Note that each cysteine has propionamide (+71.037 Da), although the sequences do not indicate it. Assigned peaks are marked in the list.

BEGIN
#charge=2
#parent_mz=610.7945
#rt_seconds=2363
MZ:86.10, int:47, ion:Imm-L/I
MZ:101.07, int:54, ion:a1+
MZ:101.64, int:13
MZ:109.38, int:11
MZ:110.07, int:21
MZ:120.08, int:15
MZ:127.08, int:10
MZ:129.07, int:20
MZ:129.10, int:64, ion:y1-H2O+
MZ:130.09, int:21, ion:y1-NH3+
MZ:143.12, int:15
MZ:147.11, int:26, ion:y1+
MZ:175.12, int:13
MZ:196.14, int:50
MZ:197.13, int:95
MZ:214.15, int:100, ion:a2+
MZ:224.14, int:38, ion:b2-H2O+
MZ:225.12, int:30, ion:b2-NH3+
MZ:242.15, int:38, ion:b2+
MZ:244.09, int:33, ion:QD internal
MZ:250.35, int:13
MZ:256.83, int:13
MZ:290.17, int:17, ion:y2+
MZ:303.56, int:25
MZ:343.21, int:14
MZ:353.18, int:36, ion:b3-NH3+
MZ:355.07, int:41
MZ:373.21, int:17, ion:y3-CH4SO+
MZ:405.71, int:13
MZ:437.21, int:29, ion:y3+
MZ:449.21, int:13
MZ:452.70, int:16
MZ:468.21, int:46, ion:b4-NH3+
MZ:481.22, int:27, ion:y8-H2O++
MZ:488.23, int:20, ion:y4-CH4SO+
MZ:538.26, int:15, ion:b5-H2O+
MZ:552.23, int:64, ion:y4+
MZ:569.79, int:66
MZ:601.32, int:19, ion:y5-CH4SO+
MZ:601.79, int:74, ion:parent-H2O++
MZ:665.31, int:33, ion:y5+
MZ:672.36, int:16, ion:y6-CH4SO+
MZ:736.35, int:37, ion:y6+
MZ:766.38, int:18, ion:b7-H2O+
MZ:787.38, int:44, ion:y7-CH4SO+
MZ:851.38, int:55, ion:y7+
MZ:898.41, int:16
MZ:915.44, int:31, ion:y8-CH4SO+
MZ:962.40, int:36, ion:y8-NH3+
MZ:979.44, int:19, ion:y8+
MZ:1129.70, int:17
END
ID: QIQDAIDM[Oxidation]E[Methyl]K
Chance of being right: 90%
Not ruled out: none in contention
Calculated monoisotopic mass: 1219.5755 Da
Precursor error: -0.8 ppm
Matched intensity: 68%
Bond coverage: 8 of 9
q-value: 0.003
Precursor neutral mass: 1219.574 Da

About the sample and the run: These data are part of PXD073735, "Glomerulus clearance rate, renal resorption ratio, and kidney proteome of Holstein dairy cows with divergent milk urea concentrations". The sample was taken from Bos taurus. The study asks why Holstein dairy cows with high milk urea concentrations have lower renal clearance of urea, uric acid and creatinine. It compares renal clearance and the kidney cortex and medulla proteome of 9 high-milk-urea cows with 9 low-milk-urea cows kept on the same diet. Experimental condition: strain: German Holstein; material: kidney cortex and medulla; medium: total mixed ration, 15% crude protein. Proteins were proteolysed with trypsin. Measured on Q Exactive HF.